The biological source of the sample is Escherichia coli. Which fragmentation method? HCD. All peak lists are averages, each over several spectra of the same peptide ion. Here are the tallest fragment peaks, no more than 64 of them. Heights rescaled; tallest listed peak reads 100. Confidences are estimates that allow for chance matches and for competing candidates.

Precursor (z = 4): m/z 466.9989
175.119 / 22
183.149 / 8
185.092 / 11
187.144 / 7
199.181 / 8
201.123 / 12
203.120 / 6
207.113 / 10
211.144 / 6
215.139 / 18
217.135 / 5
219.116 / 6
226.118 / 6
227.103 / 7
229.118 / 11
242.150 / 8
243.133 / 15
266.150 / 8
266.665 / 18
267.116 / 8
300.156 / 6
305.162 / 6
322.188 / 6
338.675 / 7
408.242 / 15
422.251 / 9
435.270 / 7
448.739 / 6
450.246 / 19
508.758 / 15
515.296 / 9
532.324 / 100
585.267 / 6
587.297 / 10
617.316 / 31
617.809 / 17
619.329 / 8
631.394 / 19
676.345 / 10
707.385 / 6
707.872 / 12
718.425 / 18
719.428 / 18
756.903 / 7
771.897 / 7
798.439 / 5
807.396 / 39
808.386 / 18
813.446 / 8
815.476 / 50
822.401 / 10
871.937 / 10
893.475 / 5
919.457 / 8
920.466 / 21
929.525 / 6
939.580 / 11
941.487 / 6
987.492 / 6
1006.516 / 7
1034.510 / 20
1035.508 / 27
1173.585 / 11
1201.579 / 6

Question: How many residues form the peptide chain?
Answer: Peptide length = 16 residues.

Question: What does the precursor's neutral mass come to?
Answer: Subtract 1.00728 from the m/z and multiply the result by 4: 1863.966 Da.

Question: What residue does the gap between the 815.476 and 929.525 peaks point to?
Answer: The interval measures 114.049 and matches asparagine (N), residue mass 114.043.

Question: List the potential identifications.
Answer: LQAHPEM[Oxidation]LNPSVPLFR
ID confidence: 99%

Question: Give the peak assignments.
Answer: y(1) (175.119), internal PL-CO (183.149), internal PS (185.092), internal PL (211.144), internal PE (227.103), b(2) (242.150), y(4)++ (266.665), y(2)-NH3 (305.162), y(2) (322.188), b(6)++ (338.675), y(7)++ (408.242), a(4) (422.251), y(3) (435.270), b(4) (450.246), y(4)-NH3 (515.296), y(4) (532.324), y(5) (631.394), b(6) (676.345), y(6) (718.425), y(7) (815.476), y(8) (929.525)

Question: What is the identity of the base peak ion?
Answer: Peak m/z 532.324 -> y(4): the last 4 residues (PLFR), charge 1+.

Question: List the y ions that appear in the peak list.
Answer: y1, y2, y3, y4, y5, y6, y7 and y8.

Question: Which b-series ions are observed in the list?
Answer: b2, b4 and b6.

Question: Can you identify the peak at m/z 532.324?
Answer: m/z 532.324 = y(4); the last 4 residues (PLFR), charge 1+.